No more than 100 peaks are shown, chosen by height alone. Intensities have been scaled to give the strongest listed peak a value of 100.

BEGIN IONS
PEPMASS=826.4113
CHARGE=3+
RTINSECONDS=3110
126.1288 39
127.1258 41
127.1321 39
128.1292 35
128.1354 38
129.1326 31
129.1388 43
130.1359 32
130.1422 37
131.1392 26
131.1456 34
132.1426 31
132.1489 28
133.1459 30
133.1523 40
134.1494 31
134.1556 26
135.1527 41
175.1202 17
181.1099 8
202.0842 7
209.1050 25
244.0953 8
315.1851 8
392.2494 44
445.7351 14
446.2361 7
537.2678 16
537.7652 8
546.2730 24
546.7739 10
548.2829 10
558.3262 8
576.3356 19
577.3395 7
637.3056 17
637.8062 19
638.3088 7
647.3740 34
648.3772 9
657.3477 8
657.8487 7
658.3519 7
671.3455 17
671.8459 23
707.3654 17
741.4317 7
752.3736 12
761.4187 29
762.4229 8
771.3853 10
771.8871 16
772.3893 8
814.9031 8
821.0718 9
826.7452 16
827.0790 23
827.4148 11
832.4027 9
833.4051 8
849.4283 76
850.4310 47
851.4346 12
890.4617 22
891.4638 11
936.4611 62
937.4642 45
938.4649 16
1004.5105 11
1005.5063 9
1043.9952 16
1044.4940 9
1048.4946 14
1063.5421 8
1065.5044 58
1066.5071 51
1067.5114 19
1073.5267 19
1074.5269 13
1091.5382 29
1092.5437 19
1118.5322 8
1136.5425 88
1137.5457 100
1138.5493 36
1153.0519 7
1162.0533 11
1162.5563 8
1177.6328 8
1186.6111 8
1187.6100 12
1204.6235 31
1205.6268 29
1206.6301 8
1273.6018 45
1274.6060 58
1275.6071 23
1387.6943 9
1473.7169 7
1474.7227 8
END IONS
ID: (+304.21)-SPSANENSLHAESPGFSQASR, probability 0.99
Modified residues: a TMTpro tag on the N-terminus
Mass error: +8.8 ppm
Matched intensity: 88%
Backbone bonds with an ion: 15 of 20
Source protein: F-BAR and double SH3 domains protein 2 (Fchsd2, Q3USJ8)
Protein positions: 681-701
Species: Mus musculus
Precursor neutral mass: 2476.212 Da
Ion assignments:
* 175.1202 = y1+
* 548.2829 = y5+
* 752.3736 = y7+
* 849.4283 = y8+
* 936.4611 = y9+
* 1065.5044 = y10+
* 1136.5425 = y11+
* 1273.6018 = y12+
* 637.3056 = y12++
* 1473.7169 = y14+
* 392.2494 = b1+
* 576.3356 = b3+
* 647.3740 = b4+
* 761.4187 = b5+
* 890.4617 = b6+
* 1004.5105 = b7+
* 1091.5382 = b8+
* 1204.6235 = b9+
* 671.3455 = b10++
* 771.3853 = b12++
* 814.9031 = b13++
* 832.4027 = y8-NH3+
* 1118.5322 = y11-H2O+
* 558.3262 = b3-H2O+
* 1073.5267 = b8-H2O+
* 1186.6111 = b9-H2O+
* 1063.5421 = a8+
* 181.1099 = internal-HA-CO
* 202.0842 = internal-NS
* 209.1050 = internal-HA
* 244.0953 = internal-NE
* 126.1288 = reporter
* 127.1258 = reporter
* 127.1321 = reporter
* 128.1292 = reporter
* 128.1354 = reporter
* 129.1326 = reporter
* 129.1388 = reporter
* 130.1359 = reporter
* 130.1422 = reporter
* 131.1392 = reporter
* 131.1456 = reporter
* 132.1426 = reporter
* 132.1489 = reporter
* 133.1459 = reporter
* 133.1523 = reporter
* 134.1494 = reporter
* 134.1556 = reporter
* 135.1527 = reporter
* 577.3395 = b3+ M+1
* 637.8062 = y12++ M+1
* 638.3088 = y12++ M+2
* 648.3772 = b4+ M+1
* 671.8459 = b10++ M+1
* 762.4229 = b5+ M+1
* 771.8871 = b12++ M+1
* 772.3893 = b12++ M+2
* 833.4051 = y8-NH3+ M+1
* 850.4310 = y8+ M+1
* 851.4346 = y8+ M+2
* 891.4638 = b6+ M+1
* 937.4642 = y9+ M+1
* 938.4649 = y9+ M+2
* 1005.5063 = b7+ M+1
* 1066.5071 = y10+ M+1
* 1067.5114 = y10+ M+2
* 1074.5269 = b8-H2O+ M+1
* 1092.5437 = b8+ M+1
* 1137.5457 = y11+ M+1
* 1138.5493 = y11+ M+2
* 1187.6100 = b9-H2O+ M+1
* 1205.6268 = b9+ M+1
* 1206.6301 = b9+ M+2
* 1274.6060 = y12+ M+1
* 1275.6071 = y12+ M+2
* 1474.7227 = y14+ M+1

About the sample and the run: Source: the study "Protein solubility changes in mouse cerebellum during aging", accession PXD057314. Sample: Mus musculus. The study examines how protein solubility in mouse cerebellum changes with age, profiling soluble and insoluble (insolubilome) tissue fractions. Samples were pooled in one 18-plex TMT set, and each run is one basic pH reverse phase fraction of that pooled mix. The sample: run type: fraction series; material: cerebellum; fraction: 42. The protein sample was treated with trypsin for digestion. MS/MS on Orbitrap Exploris 480, fragmentation by HCD.